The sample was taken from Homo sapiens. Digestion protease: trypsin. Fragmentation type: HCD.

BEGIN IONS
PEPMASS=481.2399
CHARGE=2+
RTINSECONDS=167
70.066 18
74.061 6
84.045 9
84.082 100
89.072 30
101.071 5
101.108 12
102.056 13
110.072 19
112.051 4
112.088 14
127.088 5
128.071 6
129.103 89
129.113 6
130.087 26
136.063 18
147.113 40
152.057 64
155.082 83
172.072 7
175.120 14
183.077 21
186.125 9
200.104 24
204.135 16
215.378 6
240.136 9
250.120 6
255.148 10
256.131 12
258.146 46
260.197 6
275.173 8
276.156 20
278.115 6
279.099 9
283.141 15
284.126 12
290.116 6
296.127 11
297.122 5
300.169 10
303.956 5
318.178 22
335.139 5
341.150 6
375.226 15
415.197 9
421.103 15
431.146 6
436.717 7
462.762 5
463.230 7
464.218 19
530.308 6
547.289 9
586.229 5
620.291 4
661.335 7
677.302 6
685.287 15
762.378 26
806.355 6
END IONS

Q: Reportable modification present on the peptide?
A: No, none.

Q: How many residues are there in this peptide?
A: The peptide is 10 residues long.

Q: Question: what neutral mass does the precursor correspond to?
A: M = (m/z − 1.00728) × 2 = 960.465 Da.

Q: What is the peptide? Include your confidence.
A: {"AQTNSNAAGK": 0.99}

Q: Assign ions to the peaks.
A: 147.113 [y1], 204.135 [y2], 275.173 [y3], 547.289 [y6], 661.335 [y7], 762.378 [y8], 200.104 [b2], 415.197 [b4], 129.103 [y1-H2O], 130.087 [y1-NH3], 186.125 [y2-H2O], 258.146 [y3-NH3], 436.717 [y9-H2O²⁺], 183.077 [b2-NH3], 283.141 [b3-H2O], 284.126 [b3-NH3], 74.061 [imm. T], 84.045 [imm. Q-NH3], 84.082 [imm. K-NH3], 101.071 [imm. Q], 101.108 [imm. K]